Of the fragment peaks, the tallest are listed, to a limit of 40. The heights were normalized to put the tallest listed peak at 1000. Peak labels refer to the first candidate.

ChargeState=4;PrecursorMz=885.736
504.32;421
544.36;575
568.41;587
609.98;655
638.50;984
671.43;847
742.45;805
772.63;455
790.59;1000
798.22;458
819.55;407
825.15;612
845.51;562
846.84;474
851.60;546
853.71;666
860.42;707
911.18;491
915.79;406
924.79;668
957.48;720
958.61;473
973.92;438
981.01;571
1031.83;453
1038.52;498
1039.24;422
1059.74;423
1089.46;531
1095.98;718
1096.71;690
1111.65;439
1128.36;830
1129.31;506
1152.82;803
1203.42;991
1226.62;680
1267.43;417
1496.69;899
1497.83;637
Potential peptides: none found
Neutral mass: 3538.915 Da

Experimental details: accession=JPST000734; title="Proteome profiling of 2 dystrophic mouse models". The sample is from Mus musculus. Sample details: strain: C57BL/6 background; material: tibialis anterior muscle; health: mixed: healthy and Duchenne muscular dystrophy models; time: 16 weeks of age; multiplexed genotypes: wild type, mdx, mdx52 (3 mice each). Protein digestion was performed with trypsin. Mass spectrometer Q Exactive, fragmentation CID. Fragment m/z values are accurate only to about 0.5.